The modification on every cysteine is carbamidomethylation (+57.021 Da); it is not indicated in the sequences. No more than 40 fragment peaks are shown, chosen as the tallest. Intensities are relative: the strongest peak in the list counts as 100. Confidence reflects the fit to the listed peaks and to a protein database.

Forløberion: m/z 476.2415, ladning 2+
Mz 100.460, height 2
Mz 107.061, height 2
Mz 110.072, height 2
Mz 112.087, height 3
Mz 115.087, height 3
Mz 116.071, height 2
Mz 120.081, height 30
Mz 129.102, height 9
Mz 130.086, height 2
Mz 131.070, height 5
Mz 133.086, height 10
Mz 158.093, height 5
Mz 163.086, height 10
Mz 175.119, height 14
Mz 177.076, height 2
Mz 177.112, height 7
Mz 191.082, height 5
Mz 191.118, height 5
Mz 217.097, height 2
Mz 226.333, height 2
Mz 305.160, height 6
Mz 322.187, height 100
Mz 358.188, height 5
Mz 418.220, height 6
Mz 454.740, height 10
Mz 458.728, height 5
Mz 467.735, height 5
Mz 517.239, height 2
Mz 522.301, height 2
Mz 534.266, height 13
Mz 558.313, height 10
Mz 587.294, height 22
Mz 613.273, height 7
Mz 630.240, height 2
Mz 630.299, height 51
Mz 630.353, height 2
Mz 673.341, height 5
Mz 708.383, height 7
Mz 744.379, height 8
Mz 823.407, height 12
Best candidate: (carb)-FARPDFR, probability 90%
Modified residues: carbamylation on the N-terminus | Theoretical neutral mass: 950.4722 Da | Bonds covered: 4 of 6 | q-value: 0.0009 | Protein's organism: Mus musculus | Observed mass: 950.468 Da
Annotated peaks: 322.187 -> y2, 630.299 -> b5, 120.081 -> imm F, 175.119 -> y1, 534.266 -> y4, 163.086 -> a1, 744.379 -> y6-NH3, 613.273 -> b5-NH3, 418.220 -> b3, 305.160 -> y2-NH3, 158.093 -> y1-NH3, 673.341 -> y5-NH3, 191.082 -> b1, 467.735 -> parent-NH3++, 112.087 -> imm R-NH3, 517.239 -> y4-NH3

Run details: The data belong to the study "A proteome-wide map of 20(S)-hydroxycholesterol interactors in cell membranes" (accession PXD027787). The sample under study is from Mus musculus. The proteins underwent trypsin digestion. The spectra were recorded with HCD fragmentation.